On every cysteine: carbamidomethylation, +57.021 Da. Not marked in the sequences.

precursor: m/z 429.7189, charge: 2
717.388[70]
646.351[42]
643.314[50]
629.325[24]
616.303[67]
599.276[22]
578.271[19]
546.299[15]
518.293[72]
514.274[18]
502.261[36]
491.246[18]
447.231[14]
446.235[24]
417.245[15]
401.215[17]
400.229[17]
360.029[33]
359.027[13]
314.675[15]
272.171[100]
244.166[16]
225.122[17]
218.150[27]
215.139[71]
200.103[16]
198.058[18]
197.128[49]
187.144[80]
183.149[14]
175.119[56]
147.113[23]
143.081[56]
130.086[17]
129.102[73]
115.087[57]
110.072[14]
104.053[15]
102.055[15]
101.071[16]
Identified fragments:
- 175.119: y1 +R
- 272.171: y2 +P
- 401.215: y3 +E
- 502.261: y4 +T
- 616.303: y5 +N
- 599.276: y5-NH3
- 225.122: b2-H2O
- 102.055: a1
- 215.139: a2
Potential peptides:
- ELNTEPR (prob. 0.99)
Mass error: -1.2 ppm | Explained intensity: 30% | Bond coverage: 5 of 6 | Observed mass: 857.423 Da | Residues whose order the peaks leave open: E1-L2

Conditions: The sample was sourced from Mus musculus. Experimental condition: genotype: wild type; material: spleen; extract: integral membrane fraction (carbonate-extracted); time: adult. The protease here was trypsin.